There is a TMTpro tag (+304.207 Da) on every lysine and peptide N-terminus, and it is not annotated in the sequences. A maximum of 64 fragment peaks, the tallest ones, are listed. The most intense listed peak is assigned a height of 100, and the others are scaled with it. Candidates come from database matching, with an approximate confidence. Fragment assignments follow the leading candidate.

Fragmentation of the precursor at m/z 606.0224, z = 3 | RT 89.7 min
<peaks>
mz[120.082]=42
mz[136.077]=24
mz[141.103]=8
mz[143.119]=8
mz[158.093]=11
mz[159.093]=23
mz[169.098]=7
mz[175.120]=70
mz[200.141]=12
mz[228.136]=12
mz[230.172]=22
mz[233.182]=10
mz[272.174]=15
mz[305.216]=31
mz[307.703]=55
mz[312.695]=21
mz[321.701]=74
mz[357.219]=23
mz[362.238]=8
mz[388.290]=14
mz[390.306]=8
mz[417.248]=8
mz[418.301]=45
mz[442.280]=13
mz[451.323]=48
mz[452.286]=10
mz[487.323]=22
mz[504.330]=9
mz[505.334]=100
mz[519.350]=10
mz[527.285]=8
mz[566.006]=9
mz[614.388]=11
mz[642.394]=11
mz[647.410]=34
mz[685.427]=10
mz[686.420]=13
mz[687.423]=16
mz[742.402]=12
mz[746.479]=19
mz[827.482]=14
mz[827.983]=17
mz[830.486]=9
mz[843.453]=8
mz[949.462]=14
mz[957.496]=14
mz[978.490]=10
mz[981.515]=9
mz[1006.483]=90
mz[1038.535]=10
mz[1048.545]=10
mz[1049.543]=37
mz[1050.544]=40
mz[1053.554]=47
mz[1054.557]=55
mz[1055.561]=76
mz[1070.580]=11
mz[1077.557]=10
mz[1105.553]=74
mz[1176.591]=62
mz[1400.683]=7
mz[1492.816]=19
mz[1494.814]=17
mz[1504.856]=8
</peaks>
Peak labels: y1 +R = 175.120, y2 +P = 272.174, y4 +VA = 442.280, y6 +HY = 742.402, y7 +T = 843.453, y8 +N = 957.496, y9 +L = 1070.580, b1 +L = 418.301, b2 +T = 519.350, b3 +Q = 647.410, b4 +V = 746.479, y1-NH3 = 158.093, y9-NH3 = 1053.554, y9-NH3^2+ = 527.285, a1 = 390.306, Imm-Y = 136.077, cleaved tag = 305.216, y9-NH3 isotope = 1054.557
Matches: {"LTQVLNTHYVAPR": "confident, 99%"}
Modified residues: only the fixed ones | Molecular formula: C76[13C]7H135N21[15N]2O22 | Monoisotopic mass: 1815.0328 Da | Precursor error: +6.9 ppm | Intensity explained: 28% | Backbone bonds with an ion: 10 of 12 | Measured neutral mass: 1815.045 Da | Order not fixed by the main ion series: H8-Y9, V10-A11

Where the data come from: In terms of species, the sample is from Mus musculus. Sample details: run type: fraction series; material: hippocampus; fraction: 15. Enzymatic digestion was performed using trypsin. These are HCD spectra acquired on Orbitrap Exploris 480.